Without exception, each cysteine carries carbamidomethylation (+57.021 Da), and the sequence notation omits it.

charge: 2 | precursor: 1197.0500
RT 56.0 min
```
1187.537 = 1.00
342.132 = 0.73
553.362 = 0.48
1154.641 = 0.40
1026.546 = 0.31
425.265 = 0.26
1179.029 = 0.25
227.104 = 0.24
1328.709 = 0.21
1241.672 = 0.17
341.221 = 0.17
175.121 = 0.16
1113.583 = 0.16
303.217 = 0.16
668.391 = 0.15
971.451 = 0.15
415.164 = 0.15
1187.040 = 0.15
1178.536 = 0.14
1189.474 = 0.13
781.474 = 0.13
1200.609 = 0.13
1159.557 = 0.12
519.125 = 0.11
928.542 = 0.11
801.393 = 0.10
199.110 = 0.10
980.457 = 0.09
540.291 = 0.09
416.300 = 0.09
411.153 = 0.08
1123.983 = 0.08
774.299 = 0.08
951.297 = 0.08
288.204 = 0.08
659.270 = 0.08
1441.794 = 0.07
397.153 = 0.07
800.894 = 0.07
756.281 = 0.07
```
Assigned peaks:
- y2 +RK, 303.22
- y3 +I, 416.30
- y4 +H, 553.36
- y5 +D, 668.39
- y6 +L, 781.47
- y7 +F, 928.54
- y9 +PE, 1154.64
- y10 +S, 1241.67
- y11 +S, 1328.71
- y12 +L, 1441.79
- b6-18, 659.27
- b7-18, 774.30
- internal-PED, 342.13
Peptide: Q(deam)FSSPEDCLSSPEFLDHIRK
Estimated confidence: 45%
Alternatives: QFSSPEDCLSSPEFLDHIRK as its M+1 isotope (45%)
The 1 Da shift has two readings: isotope or deamidation.

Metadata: The sample under study is from Homo sapiens. Digested with trypsin. Fragmented by HCD.